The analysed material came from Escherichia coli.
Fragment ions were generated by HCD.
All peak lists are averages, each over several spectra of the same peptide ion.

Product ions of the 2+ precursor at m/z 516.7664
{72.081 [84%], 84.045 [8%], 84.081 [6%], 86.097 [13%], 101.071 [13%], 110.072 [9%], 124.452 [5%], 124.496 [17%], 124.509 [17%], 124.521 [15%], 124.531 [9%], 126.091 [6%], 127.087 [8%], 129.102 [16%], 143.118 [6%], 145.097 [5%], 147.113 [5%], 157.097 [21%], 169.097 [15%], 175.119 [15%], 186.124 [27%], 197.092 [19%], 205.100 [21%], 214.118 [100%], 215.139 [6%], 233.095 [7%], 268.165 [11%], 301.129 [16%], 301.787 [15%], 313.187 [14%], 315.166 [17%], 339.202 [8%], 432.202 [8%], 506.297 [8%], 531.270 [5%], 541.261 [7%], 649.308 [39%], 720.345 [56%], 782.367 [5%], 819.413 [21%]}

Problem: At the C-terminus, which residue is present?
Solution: That is arginine (R).

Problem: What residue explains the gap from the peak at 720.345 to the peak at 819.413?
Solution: A gap of 99.068 fits valine (V), residue mass 99.068.

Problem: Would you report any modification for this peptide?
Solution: No, nothing to report.

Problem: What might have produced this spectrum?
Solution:
  VNVAMNQTR (high, 99%)

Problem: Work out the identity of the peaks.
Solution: 72.081 (imm(V)), 84.045 (imm(Q-NH3)), 101.071 (imm(Q)), 175.119 (y1), 186.124 (a2), 197.092 (b2-NH3), 214.118 (b2), 313.187 (b3), 649.308 (y5), 720.345 (y6), 819.413 (y7)

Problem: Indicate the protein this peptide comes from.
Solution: Fe(3+) dicitrate transport ATP-binding protein FecE (fecE, P15031), residues 119 to 127.

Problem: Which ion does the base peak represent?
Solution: That's b2 at m/z 214.118, in other words the first 2 residues (VN), charge 1+.

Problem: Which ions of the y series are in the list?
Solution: y1, y5, y6 and y7.

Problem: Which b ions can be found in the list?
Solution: b2 and b3.